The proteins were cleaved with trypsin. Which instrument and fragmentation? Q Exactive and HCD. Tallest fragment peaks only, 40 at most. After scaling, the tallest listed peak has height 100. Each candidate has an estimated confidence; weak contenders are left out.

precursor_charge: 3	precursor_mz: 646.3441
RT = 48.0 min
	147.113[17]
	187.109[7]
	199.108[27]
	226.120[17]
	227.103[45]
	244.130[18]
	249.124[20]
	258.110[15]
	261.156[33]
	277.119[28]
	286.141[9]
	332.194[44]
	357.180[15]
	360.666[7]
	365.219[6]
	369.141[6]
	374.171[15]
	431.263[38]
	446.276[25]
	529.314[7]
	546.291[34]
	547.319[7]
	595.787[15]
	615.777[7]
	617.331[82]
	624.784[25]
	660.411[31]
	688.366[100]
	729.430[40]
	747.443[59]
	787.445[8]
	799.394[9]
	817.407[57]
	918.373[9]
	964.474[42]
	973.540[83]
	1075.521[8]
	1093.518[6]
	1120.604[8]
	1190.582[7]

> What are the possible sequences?
#1 KAFVTLSPEFEAADVANK (99%)

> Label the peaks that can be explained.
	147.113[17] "y1"
	187.109[7] "unknown"
	199.108[27] "int PE-CO"
	226.120[17] "unknown"
	227.103[45] "int PE"
	244.130[18] "y2-NH3"
	249.124[20] "int EF-CO"
	258.110[15] "int AAD"
	261.156[33] "y2"
	277.119[28] "int EF"
	286.141[9] "int ADV"
	332.194[44] "y3"
	357.180[15] "int AADV"
	360.666[7] "unknown"
	365.219[6] "b7-H2O++"
	369.141[6] "unknown"
	374.171[15] "int PEF"
	431.263[38] "y4"
	446.276[25] "b4"
	529.314[7] "b5-H2O"
	546.291[34] "y5"
	547.319[7] "unknown"
	595.787[15] "y11++"
	615.777[7] "unknown"
	617.331[82] "y6"
	624.784[25] "unknown"
	660.411[31] "b6"
	688.366[100] "y7"
	729.430[40] "b7-H2O"
	747.443[59] "b7"
	787.445[8] "unknown"
	799.394[9] "y8-H2O"
	817.407[57] "y8"
	918.373[9] "unknown"
	964.474[42] "y9"
	973.540[83] "b9"
	1075.521[8] "unknown"
	1093.518[6] "y10"
	1120.604[8] "b10"
	1190.582[7] "y11"